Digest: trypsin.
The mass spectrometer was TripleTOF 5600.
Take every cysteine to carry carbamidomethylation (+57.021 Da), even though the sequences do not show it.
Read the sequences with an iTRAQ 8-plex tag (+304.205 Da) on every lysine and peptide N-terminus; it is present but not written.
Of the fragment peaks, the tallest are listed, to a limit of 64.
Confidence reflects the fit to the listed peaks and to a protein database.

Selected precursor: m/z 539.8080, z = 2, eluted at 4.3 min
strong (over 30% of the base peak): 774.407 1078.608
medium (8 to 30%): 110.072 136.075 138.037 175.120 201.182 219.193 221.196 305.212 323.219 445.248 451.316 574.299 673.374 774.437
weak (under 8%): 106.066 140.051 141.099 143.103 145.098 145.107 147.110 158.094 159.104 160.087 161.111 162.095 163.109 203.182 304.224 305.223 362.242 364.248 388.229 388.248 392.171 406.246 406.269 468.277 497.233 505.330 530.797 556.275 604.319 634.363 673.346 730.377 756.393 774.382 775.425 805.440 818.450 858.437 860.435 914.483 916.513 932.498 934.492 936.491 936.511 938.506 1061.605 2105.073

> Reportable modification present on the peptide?
None to report.

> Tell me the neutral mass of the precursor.
It comes to 1077.601 Da, via (m/z − 1.00728) × 2.

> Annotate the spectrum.
175.120 -> y1 +R; 388.229 -> y3 +NV; 445.248 -> y4 +G; 574.299 -> y5 +E; 673.374 -> y6 +V; 505.330 -> b2 +TV; 634.363 -> b3 +E; 805.440 -> b5 +GN; 158.094 -> y1-NH3; 556.275 -> y5-H2O; 530.797 -> precursor-H2O++; 305.212 -> cleaved tag

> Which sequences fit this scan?
TVEGNVR (0.99)

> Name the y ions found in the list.
y1, y3, y4, y5 and y6.

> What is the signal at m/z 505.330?
The identity of the m/z 505.330 peak is b2: the first 2 residues (TV), charge 1+.